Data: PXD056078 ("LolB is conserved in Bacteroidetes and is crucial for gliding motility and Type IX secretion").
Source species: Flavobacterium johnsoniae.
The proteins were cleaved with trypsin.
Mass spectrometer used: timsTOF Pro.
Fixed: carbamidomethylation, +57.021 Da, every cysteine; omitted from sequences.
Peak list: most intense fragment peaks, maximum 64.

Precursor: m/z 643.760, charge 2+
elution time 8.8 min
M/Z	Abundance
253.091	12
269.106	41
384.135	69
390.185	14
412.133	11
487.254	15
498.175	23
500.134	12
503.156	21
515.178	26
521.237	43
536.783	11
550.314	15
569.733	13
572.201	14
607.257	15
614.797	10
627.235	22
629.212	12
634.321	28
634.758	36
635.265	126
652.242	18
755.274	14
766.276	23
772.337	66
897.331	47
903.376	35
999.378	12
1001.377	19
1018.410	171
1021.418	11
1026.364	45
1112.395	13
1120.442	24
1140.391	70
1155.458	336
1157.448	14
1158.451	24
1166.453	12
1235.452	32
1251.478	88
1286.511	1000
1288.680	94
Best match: MHDMHNMENK - confident
Theoretical neutral mass: 1285.5002 Da | Intensity explained: 76% | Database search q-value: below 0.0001 | Species: Flavobacterium johnsoniae | Precursor neutral mass: 1285.505 Da
Assigned peaks:
1286.51: precursor
1155.46: y9
1018.41: y8
1140.39: b9
384.14: b3
772.34: y6
897.33: b7
1026.36: b8
521.24: y4
269.11: b2
634.76: precursor-H2O++
903.38: y7
515.18: b4
498.18: DMHN internal
766.28: b6
1001.38: y8-NH3
652.24: b5
569.73: y9-NH3++